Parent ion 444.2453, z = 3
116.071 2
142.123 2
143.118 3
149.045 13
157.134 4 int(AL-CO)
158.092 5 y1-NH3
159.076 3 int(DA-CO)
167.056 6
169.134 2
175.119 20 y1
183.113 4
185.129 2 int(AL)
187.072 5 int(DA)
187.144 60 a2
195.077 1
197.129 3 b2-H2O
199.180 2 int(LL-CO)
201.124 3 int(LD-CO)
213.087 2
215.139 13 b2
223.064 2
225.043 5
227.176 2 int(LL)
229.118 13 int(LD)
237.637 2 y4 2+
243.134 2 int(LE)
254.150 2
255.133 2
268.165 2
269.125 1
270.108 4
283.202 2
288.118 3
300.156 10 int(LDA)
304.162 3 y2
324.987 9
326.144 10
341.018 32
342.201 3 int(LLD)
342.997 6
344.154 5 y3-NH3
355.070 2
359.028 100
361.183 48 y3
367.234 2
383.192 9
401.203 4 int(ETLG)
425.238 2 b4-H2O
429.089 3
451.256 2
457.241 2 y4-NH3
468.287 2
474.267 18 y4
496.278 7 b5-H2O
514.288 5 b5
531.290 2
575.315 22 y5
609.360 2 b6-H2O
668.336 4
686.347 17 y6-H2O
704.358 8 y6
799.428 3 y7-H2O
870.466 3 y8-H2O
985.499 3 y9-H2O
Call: TLLDALETLGER (99%)
Modifications: none
Error: +0.1 ppm
Bond coverage: 8 of 11
Protein: Tumor necrosis factor receptor superfamily member 10B (TNFRSF10B, O14763)
Location: 401-412
Protein's organism: Homo sapiens
Observed mass: 1329.714 Da

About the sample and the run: The analysed material came from Homo sapiens. For these spectra the fragmentation method was HCD.